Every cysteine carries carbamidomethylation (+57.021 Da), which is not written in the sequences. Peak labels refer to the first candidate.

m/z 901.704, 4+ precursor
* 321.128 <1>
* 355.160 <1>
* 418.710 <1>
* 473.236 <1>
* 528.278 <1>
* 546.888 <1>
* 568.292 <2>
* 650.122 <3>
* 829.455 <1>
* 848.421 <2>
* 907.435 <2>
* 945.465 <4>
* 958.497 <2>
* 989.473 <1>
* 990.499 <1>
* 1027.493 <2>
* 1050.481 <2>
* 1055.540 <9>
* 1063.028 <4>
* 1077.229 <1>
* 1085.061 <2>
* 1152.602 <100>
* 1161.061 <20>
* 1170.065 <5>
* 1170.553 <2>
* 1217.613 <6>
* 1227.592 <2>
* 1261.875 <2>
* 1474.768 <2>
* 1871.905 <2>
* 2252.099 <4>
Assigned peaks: y11 = 1152.602 | b22-H2O^2+ = 1161.061 | y10 = 1055.540 | b23-H2O^2+ = 1217.613 | b22^2+ = 1170.065 | b21 = 2252.099 | y9 = 958.497 | b10 = 1050.481 | y11-NH3^2+ = 568.292 | y10^2+ = 528.278 | y8 = 829.455 | int PEQ = 355.160
First choice: DASAEVASYRPVIDALHEQAQSLPPEQAQAANVK
Assignment confidence: 60%
Measured neutral mass: 3602.787 Da

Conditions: Sample from Carassius carassius. Experimental condition: material: brain; extract: phosphopeptides (TiO2 enrichment). Enzyme: trypsin. The experiment used Q Exactive as its mass spectrometer.